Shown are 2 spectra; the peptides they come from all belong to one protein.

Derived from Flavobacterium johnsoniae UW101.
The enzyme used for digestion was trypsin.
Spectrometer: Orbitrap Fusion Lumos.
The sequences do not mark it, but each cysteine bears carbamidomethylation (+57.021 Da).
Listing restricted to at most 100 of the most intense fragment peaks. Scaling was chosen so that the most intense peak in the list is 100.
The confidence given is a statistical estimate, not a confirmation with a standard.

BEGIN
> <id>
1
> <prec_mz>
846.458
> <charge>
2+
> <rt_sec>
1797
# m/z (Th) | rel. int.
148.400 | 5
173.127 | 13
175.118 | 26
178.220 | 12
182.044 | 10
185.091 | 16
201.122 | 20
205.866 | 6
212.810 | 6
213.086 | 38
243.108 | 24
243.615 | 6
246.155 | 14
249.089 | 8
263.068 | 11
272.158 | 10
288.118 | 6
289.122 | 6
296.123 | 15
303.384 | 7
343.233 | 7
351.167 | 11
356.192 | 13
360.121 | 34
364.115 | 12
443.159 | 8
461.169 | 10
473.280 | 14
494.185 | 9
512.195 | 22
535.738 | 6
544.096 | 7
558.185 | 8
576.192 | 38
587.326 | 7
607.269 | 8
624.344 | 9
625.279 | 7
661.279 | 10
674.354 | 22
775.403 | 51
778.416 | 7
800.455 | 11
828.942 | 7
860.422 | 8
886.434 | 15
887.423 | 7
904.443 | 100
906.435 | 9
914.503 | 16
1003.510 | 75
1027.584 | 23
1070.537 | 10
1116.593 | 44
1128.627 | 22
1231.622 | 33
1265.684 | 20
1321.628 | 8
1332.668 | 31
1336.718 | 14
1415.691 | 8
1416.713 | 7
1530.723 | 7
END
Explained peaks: 175.12 y1 +R | 800.46 y8 | 914.50 y9 +N | 1027.58 y10 +L | 1128.63 y11 +T | 1265.68 y12 +H | 1336.72 y13 +A | 243.11 b2 +NQ | 356.19 b3 +L | 778.42 b7 | 624.34 y12-18^2
Peptide matches:
* NQLAHTLNGSSLALPR (prob. 99%)

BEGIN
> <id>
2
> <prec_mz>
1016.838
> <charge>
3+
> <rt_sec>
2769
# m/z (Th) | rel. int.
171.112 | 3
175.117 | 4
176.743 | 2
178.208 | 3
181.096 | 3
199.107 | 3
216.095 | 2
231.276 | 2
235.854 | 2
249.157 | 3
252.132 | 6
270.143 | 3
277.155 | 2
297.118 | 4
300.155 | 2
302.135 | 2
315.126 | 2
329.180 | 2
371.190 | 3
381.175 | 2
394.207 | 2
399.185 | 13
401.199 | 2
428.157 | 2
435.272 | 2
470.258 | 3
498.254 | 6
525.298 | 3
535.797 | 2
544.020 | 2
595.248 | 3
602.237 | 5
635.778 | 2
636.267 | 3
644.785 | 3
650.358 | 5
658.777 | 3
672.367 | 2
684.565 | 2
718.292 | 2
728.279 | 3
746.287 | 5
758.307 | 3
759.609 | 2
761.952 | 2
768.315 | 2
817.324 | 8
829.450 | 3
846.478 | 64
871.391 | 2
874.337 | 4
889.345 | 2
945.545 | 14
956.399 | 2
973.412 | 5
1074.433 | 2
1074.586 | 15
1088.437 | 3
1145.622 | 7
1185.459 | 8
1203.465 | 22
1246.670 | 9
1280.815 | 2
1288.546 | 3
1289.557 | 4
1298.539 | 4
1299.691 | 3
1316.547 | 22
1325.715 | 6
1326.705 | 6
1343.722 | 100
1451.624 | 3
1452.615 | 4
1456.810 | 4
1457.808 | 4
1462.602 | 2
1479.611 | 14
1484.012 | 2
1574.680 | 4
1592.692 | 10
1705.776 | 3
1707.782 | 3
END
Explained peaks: 175.12 y1 +R | 435.27 y3 +LF | 650.36 y5 +TN | 846.48 y7 +PV | 945.55 y8 +V | 1074.59 y9 +E | 1145.62 y10 +A | 1246.67 y11 +T | 1343.72 y12 +P | 672.37 y12^2 | 1456.81 y13 +I | 315.13 b3 +EGQ | 746.29 b6 +MYH | 817.32 b7 +A | 874.34 b8 +G | 973.41 b9 +V | 1088.44 b10 +D | 1203.47 b11 +D | 602.24 b11^2 | 1316.55 b12 +L | 658.78 b12^2 | 1479.61 b13 +Y | 1592.69 b14 +L | 1705.78 b15 +I | 829.45 y7-17 | 1325.72 y12-18 | 1326.71 y12-17 | 297.12 b3-18 | 428.16 b4-18 | 728.28 b6-18 | 1185.46 b11-18 | 1298.54 b12-18 | 1574.68 b14-18 | 718.29 a6 | 1288.55 a12 | 1451.62 a13 | 171.11 PT-28 internal | 181.10 PT-18 internal | 199.11 PT internal | 216.10 TN internal | 249.16 LY-28 internal | 252.13 PTA-18 internal | 270.14 PTA internal | 277.16 LY internal | 300.16 AEV internal | 302.14 TAE internal | 329.18 TNL internal | 399.19 PTAE internal | 401.20 TAEV internal | 498.25 PTAEV internal | 525.30 PVTNL internal | 1289.56 a12 isotope | 1452.62 a13 isotope | 1457.81 y13 isotope
Peptide matches:
* EGQMYHAGVDDLYLIPTAEVPVTNLFR (prob. 99%)

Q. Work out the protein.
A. Serine--tRNA ligase (Fjoh_0847, A5FLP7).

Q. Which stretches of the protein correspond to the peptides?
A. EGQMYHAGVDDLYLIPTAEVPVTNLFR (217-243), NQLAHTLNGSSLALPR (377-392).

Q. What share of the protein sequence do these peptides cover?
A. Coverage 10% (43/423 residues).